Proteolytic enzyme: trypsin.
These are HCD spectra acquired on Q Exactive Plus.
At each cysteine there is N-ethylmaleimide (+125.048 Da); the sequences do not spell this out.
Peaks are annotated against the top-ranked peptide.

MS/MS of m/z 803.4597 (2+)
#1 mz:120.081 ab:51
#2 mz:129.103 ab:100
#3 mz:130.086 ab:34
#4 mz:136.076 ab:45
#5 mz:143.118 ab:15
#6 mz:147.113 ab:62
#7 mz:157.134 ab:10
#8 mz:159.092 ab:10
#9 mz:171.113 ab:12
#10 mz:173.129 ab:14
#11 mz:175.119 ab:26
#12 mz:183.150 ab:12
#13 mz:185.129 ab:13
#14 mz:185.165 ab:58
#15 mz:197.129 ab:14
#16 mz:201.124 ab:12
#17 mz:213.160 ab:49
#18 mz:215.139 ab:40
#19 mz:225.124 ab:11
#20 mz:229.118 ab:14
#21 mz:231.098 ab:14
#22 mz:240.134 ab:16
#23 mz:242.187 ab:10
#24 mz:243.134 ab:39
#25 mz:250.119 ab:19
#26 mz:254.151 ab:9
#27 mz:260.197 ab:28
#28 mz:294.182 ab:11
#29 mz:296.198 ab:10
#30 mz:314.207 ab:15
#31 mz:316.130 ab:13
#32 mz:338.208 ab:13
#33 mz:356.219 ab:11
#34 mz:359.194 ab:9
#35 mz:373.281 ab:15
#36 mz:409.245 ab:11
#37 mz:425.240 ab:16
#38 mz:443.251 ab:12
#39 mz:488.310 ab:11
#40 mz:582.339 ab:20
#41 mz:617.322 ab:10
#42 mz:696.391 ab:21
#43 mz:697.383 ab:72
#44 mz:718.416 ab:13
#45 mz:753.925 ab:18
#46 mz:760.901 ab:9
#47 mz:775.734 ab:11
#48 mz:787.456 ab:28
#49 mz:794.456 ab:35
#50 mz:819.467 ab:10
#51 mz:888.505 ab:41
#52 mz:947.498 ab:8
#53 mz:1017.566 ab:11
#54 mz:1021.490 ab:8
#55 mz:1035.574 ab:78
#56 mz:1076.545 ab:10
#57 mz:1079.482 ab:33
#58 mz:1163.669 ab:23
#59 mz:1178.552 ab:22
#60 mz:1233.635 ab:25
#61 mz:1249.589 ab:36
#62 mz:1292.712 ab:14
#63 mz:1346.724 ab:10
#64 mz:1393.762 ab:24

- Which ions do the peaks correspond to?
  120.081  Imm-F
129.103  y1-H2O
130.086  y1-NH3
143.118  internal GL-CO
147.113  y1
171.113  internal GL
185.165  a2
197.129  internal LT-H2O
201.124  internal DL-CO
213.160  b2
215.139  internal LT
229.118  internal DL
231.098  internal TE
242.187  y2-H2O
260.197  y2
296.198  b3-H2O
314.207  b3
359.194  internal TEK
373.281  y3
425.240  b4-H2O
443.251  b4
488.310  y4
582.339  y10++
617.322  b11++
697.383  y12++
718.416  b6
753.925  y13++
787.456  y7
794.456  p-H2O++
819.467  b7
888.505  y8
1017.566  y9-H2O
1035.574  y9
1163.669  y10
1233.635  b11
1292.712  y11
1346.724  b12
1393.762  y12

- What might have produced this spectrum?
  {"VLTEKFTGLEDLLK": "confident"}
Apparently also in the isolation window: ELIAVCNENSLFK/2 at m/z 802.90, with b2 243.134, y2 294.182, b3 356.219, y8 1079.482, y9 1178.552, y10 1249.589